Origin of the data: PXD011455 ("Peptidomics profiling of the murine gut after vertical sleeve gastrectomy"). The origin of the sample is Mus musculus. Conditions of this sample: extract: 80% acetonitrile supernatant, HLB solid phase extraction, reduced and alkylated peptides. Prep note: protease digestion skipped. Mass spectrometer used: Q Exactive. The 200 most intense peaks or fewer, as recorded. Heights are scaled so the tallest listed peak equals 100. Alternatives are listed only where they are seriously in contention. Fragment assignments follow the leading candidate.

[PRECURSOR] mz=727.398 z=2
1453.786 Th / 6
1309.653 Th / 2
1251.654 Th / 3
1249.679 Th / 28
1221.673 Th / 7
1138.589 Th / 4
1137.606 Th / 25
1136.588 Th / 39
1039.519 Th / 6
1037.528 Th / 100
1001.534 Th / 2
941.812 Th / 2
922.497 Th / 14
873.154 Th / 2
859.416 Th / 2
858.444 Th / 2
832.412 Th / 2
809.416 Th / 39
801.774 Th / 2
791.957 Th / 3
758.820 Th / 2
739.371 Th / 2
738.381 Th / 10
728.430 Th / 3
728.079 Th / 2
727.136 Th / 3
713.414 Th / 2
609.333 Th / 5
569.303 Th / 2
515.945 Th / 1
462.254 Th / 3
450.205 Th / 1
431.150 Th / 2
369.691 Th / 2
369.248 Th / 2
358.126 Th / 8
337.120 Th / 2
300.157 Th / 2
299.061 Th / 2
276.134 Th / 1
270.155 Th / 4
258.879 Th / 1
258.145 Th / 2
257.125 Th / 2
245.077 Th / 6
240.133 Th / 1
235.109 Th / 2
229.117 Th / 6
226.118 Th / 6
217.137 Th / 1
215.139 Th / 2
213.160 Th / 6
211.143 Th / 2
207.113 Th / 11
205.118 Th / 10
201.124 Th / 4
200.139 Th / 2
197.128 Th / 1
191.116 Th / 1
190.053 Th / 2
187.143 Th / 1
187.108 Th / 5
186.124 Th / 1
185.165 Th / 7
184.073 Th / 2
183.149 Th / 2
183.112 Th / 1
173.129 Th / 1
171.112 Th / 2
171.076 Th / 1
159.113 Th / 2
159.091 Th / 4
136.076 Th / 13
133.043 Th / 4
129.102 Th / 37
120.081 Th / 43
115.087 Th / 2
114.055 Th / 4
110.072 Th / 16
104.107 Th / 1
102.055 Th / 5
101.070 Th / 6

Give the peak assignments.
205.118 (y2 +VS); 114.055 (b1 +(ac)-A); 270.155 (b2 +R); 609.333 (b5 +PLE); 738.381 (b6 +E); 369.691 (b6++); 809.416 (b7 +A); 922.497 (b8 +L); 1037.528 (b9 +D); 1136.588 (b10 +V); 1249.679 (b11 +I); 187.108 (y2-H2O); 1453.786 (precursor); 183.149 (int(PL-CO)); 185.165 (int(VI-CO)); 201.124 (int(LD-CO)); 211.143 (int(PL)); 213.160 (int(VI)); 229.117 (int(LD)); 300.157 (int(ALD)); 102.055 (imm(E))

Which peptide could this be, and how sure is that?
(ac)-ARPLEEALDVIVS
Confidence in the match: 99%

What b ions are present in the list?
b1, b2, b5, b6, b7, b8, b9, b10 and b11.

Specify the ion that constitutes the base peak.
The signal at m/z 1037.528 is annotated b9: the first 9 residues (ARPLEEALD), charge 1+.

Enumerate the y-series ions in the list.
y2.